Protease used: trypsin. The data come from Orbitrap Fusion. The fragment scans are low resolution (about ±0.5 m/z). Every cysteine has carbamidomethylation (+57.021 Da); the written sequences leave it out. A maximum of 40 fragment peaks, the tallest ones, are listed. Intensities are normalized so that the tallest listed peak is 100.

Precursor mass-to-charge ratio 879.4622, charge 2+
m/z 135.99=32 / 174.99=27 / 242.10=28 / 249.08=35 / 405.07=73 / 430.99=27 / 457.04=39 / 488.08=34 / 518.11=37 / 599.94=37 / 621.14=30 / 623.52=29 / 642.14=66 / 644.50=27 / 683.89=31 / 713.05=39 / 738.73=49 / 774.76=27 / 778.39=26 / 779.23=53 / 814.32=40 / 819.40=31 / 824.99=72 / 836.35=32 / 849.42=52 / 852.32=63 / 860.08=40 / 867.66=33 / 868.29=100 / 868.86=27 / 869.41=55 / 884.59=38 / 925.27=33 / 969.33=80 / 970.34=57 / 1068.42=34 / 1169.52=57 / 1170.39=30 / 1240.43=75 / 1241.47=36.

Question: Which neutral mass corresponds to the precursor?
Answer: Neutral mass = 2 × (m/z − 1.00728) = 1756.910 Da.

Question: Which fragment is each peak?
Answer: 868.29 y8; 969.33 y9; 1240.43 y12; 405.07 b3; 642.14 y6; 970.34 y9 M+1; 1169.52 y11; 457.04 y4; 518.11 b4; 1241.47 y12 M+1; 249.08 a2; 1068.42 y10; 621.14 y12^2+; 1170.39 y11 M+1; 174.99 y1

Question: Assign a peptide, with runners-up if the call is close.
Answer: YLQLATVTPEGQPANR, probability 99%

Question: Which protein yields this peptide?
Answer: Pyridoxamine 5'-phosphate oxidase-related, FMN-binding (Tery_3018, Q110A1), residues 33 to 48.